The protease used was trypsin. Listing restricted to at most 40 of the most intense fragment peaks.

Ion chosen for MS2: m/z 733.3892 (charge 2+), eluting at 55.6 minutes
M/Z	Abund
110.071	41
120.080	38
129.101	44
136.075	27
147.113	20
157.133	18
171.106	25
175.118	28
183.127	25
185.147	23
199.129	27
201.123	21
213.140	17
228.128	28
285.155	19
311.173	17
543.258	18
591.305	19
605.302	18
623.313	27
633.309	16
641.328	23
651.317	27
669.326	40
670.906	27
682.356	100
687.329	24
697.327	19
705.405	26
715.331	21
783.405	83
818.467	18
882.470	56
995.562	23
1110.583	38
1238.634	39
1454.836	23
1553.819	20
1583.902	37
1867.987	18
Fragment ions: 147.113 (y1 +K), 682.356 (y6), 783.405 (y7 +T), 882.470 (y8 +V), 995.562 (y9 +L), 1110.583 (y10 +D), 591.305 (y11++ +A), 1238.634 (y12 +G), 285.155 (b3 +LNG), 129.101 (y1-H2O), 120.080 (imm(F))
Assignment: LNGADLVTPFGSFK
Confidence: near certain
Calculated mass: 1464.7613 Da
Precursor neutral mass: 1464.764 Da
Order not fixed by the main ion series: L1-N2, P9-F13